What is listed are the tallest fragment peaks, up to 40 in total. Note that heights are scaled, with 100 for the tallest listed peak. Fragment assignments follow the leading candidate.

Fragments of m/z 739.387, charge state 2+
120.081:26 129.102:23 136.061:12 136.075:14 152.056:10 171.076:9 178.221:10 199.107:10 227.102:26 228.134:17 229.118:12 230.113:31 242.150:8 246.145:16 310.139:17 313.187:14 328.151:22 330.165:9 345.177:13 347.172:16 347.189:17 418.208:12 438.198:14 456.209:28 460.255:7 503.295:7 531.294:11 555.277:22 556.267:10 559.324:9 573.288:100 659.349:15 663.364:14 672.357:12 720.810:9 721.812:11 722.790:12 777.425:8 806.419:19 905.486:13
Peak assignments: 246.145 [y2 +QV] | 347.189 [y3 +T] | 573.288 [y5 +PE] | 672.357 [y6 +V] | 347.172 [b3 +FAQ] | 418.208 [b4 +A] | 531.294 [b5 +L] | 659.349 [b6 +Q] | 806.419 [b7 +F] | 905.486 [b8 +V] | 228.134 [y2-18] | 229.118 [y2-17] | 330.165 [y3-17] | 555.277 [y5-18] | 556.267 [y5-17] | 503.295 [a5] | 199.107 [int PE-28] | 227.102 [int PE] | 230.113 [int TQ] | 242.150 [int LQ] | 310.139 [int PET-18] | 313.187 [int QAL] | 328.151 [int PET] | 456.209 [int PETQ] | 460.255 [int ALQF] | 120.081 [F immonium]
Best hit: FAQALQFVPETQV
ID confidence: 0.99
Competing matches: n/a
Chemical formula: C69H104N16O20 | Calculated monoisotopic mass: 1476.7613 Da | Cleavages seen: 8 of 12 | Protein's organism: Homo sapiens | Order not shown by the fragments: F1-Q3, P9-E10, Q12-V13

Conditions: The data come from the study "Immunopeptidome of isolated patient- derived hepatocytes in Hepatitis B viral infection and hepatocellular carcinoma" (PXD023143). The sample originates from Homo sapiens. Recorded for this sample: extract: HLA-I bound peptides (immunoprecipitation). Was there a digestion step? No, the peptides were measured without protease treatment. The instrument in this experiment was Orbitrap Fusion Lumos; ions were fragmented by HCD.